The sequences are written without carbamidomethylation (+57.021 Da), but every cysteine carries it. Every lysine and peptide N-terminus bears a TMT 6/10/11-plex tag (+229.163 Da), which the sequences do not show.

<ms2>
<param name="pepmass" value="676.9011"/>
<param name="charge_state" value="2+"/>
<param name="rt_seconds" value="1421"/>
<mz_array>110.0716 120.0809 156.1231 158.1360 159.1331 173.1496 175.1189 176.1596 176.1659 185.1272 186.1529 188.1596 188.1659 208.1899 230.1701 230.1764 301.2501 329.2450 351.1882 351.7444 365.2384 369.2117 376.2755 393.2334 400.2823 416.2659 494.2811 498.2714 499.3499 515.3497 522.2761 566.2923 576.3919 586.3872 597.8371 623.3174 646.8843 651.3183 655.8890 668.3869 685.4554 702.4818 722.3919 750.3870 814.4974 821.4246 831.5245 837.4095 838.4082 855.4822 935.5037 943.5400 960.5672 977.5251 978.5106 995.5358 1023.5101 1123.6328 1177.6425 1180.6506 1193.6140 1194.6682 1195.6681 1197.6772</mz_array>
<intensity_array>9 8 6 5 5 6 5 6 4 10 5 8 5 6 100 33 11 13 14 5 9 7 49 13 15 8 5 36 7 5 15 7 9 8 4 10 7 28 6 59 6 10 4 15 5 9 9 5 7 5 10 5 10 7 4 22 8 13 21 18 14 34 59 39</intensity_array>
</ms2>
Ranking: {"YEEVARK": "almost certain, 99%"}
Modifications: only the fixed ones | Molecular formula: C55[13C]8H103N13[15N]2O17 | Calculated mass: 1351.7865 Da | Error: +0.8 ppm | Explained intensity: 43% | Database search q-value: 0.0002 | Stretches of unproven order: none
Fragment matches: 230.1701 = cleaved tag; 668.3869 = prec-NH3++; 376.2755 = y1; 651.3183 = b3; 522.2761 = b2; 750.3870 = b4; 393.2334 = b1; 960.5672 = y6; 702.4818 = y4; 623.3174 = a3; 831.5245 = y5; 821.4246 = b5; 365.2384 = a1; 586.3872 = y3-NH3; 416.2659 = y5++; 977.5251 = b6; 685.4554 = y4-NH3; 814.4974 = y5-NH3; 494.2811 = a2; 351.7444 = y4++; 943.5400 = y6-NH3; 515.3497 = y2-NH3; 722.3919 = a4

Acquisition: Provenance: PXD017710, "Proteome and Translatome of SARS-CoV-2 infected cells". Species of origin: Homo sapiens. The sample: run type: fraction series; material: cells; fraction: 3. Proteins were subjected to digestion with trypsin. Spectra from Q Exactive HF, fragmentation method HCD.